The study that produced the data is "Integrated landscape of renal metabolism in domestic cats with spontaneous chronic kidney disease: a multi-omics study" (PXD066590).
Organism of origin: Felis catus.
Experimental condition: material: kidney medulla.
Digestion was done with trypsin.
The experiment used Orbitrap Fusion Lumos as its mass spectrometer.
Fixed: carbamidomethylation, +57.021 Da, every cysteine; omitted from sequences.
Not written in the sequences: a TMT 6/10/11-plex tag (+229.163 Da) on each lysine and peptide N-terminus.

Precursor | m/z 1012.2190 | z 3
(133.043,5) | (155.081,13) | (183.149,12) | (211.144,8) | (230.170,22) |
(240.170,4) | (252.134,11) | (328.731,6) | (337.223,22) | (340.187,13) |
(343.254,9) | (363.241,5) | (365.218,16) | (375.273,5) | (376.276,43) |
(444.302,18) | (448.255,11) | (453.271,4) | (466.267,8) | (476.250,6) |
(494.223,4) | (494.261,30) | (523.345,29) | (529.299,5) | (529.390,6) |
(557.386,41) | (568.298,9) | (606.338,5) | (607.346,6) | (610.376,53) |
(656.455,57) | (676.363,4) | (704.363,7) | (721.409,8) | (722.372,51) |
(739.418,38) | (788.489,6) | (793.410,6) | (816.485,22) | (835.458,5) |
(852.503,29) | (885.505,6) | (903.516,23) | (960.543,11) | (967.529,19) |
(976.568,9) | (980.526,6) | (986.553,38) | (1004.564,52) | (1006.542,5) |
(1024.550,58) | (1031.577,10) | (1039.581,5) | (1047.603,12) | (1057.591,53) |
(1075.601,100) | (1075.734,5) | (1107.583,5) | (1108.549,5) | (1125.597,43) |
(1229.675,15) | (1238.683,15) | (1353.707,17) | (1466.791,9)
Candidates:
1. LTLVCSTAPGPLELDLTGDLESFK [confident]
PTMs: only the fixed ones; Theoretical neutral mass: 3033.6350 Da; Mass error: +0.1 ppm; Matched intensity: 84%; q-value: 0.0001; Organism: Felis catus; Residues whose order the peaks leave open: P9-G10, P11-E13
Ion assignments:
376.276 y(1)
523.345 y(2)
610.376 y(3)
739.418 y(4)
852.503 y(5)
967.529 y(6)
1024.550 y(7)
1125.597 y(8)
1238.683 y(9)
1353.707 y(10)
1466.791 y(11)
980.526 y(16)++
343.254 b(1)
444.302 b(2)
557.386 b(3)
656.455 b(4)
816.485 b(5)
903.516 b(6)
1004.564 b(7)
1075.601 b(8)
1229.675 b(10)
721.409 y(4)-H2O
1107.583 y(8)-H2O
885.505 b(6)-H2O
986.553 b(7)-H2O
1057.591 b(8)-H2O
529.390 a(3)
788.489 a(5)
976.568 a(7)
1047.603 a(8)
1006.542 prec-NH3+++
155.081 PG internal
183.149 PL-CO internal
211.144 PL internal
252.134 PGP internal
340.187 PLE internal
365.218 PGPL internal
453.271 PLEL internal
494.261 PGPLE internal
568.298 PLELD internal
607.346 PGPLEL internal
133.043 immonium C(cam)
230.170 cleaved tag